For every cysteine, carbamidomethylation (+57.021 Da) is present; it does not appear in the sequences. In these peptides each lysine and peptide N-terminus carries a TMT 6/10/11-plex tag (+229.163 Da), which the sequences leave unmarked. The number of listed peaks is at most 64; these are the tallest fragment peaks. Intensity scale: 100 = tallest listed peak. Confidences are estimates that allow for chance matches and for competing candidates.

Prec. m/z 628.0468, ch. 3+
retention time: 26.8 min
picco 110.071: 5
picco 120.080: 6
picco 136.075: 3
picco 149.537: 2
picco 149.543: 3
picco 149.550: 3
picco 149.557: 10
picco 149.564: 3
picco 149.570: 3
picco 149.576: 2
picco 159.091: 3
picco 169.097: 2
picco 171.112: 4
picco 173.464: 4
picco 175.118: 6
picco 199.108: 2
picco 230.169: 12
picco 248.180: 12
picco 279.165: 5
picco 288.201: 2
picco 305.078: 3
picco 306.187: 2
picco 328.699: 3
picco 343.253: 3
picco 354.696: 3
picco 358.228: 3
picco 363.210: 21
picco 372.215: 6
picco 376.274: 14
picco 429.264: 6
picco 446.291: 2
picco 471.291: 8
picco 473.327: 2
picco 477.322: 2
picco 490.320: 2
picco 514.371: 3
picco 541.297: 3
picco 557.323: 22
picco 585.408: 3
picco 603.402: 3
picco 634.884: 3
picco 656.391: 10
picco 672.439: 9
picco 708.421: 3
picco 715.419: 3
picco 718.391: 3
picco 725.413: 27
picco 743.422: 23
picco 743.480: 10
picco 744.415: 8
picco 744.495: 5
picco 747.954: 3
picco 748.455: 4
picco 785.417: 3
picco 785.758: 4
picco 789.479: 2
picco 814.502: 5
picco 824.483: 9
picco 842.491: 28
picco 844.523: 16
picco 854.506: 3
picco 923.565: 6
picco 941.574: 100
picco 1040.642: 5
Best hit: QAQVSVVPTASALIIR [99%]
Bonds covered: 14 of 15
Precursor neutral mass: 1881.119 Da
Interpreted peaks: int(PT-CO) (171.112) | y1 (175.118) | int(PT) (199.108) | whole tag (230.169) | y2 (288.201) | b1 (358.228) | b2 (429.264) | y9²⁺ (471.291) | y4 (514.371) | int(PTASAL) (541.297) | b3 (557.323) | y5 (585.408) | b4 (656.391) | y6 (672.439) | b5-H2O (725.413) | b5 (743.422) | y7 (743.480) | a6 (814.502) | b6-H2O (824.483) | b6 (842.491) | y8 (844.523) | prec²⁺ (941.574) | y10 (1040.642)

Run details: Origin (species): Thermochaetoides thermophila. Sample details: strain: CGMCC 3.17990; material: mycelium; medium: CCM medium; time: 3 days growth; temperature: 30, 50 and 55 °C mixed in one TMT set; fraction: 14. Proteins were digested with trypsin. Fragmentation: HCD; instrument: Q Exactive Plus.